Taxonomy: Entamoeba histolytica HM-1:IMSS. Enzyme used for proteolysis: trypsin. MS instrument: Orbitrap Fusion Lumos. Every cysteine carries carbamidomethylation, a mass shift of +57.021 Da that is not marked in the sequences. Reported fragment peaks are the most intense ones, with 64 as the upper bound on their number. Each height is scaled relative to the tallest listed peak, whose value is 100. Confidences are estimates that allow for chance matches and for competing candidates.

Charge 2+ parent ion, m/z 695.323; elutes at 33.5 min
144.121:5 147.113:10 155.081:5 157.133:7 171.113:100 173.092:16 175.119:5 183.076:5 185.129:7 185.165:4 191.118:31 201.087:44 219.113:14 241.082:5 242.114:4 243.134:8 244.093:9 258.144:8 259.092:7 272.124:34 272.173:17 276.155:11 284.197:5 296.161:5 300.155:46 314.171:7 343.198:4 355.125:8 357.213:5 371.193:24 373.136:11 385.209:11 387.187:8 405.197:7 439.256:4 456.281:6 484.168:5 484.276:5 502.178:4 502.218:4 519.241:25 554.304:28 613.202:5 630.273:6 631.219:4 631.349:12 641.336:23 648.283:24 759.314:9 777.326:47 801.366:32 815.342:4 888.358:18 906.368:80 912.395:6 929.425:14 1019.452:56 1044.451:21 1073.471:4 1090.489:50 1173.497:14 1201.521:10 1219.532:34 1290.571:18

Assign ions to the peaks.
y1+ +K at 147.11, y2+ +E at 276.16, y3+ +E at 405.20, y4+ +N at 519.24, y5+ +E at 648.28, y6+ +E at 777.33, y7+ +E at 906.37, y8+ +L at 1019.45, y9+ +A at 1090.49, y10+ +E at 1219.53, y11+ +A at 1290.57, b2+ +VA at 171.11, b3+ +E at 300.16, b4+ +A at 371.19, b5+ +L at 484.28, y2-H2O+ at 258.14, y3-H2O+ at 387.19, y4-NH3+ at 502.22, y5-H2O+ at 630.27, y6-H2O+ at 759.31, y7-H2O+ at 888.36, y9-NH3+ at 1073.47, y10-H2O+ at 1201.52, a4+ at 343.20, a5+ at 456.28, int AL-CO at 157.13, int AE-CO at 173.09, int AE-H2O at 183.08, int AL at 185.13, int AE at 201.09, int EE-H2O at 241.08, int LE at 243.13, int EN at 244.09, int EE at 259.09, int AEA at 272.12, int EAL-H2O at 296.16, int EAL at 314.17, int EEN-H2O at 355.13, int EEN at 373.14, int AEAL at 385.21, int EEEN at 502.18

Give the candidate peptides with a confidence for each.
VAEALEEENEEK
Posterior probability: 99%

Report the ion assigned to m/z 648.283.
That's y5+ at m/z 648.283, in other words the last 5 residues (ENEEK), charge 1+.

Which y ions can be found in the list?
y1, y2, y3, y4, y5, y6, y7, y8, y9, y10 and y11.

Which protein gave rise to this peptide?
Uncharacterized protein (EHI_083620, C4M946), residues 955 to 966.

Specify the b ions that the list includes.
b2, b3, b4 and b5.